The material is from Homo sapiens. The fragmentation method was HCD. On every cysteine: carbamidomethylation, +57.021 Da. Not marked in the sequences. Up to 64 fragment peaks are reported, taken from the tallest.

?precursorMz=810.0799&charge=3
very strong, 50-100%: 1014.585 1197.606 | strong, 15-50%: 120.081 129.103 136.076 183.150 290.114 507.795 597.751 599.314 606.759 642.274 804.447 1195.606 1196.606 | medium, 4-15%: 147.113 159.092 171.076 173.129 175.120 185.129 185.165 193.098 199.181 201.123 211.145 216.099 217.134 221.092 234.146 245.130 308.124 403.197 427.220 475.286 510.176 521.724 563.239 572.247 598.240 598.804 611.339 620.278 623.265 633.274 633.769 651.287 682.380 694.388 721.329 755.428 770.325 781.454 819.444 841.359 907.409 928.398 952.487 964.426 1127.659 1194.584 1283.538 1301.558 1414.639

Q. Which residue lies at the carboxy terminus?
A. It is lysine (K).

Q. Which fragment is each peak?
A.
ion	m/z
y10+	1014.585
immonium F	120.081
y10++	507.795
LP-CO internal	183.150
y8+	804.447
b12-H2O++	642.274
b11-H2O++	606.759
y1-H2O+	129.103
LP internal	211.145
b7+	841.359
b10-H2O++	563.239
b10++	572.247
b6+	770.325
y1+	147.113
IS internal	201.123
b12+	1301.558
b13+	1414.639
PISE internal	427.220
y5+	475.286
y2+	234.146
b5+	623.265
IS-CO internal	173.129
PISEIA internal	611.339
b9++	521.724
b8+	928.398
AL internal	185.129
b12-H2O+	1283.538
y11+	1127.659
NT internal	216.099
b12++	651.287
b4+	510.176

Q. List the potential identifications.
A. PDHCIFASNTSALPISEIAAVSK [0.99]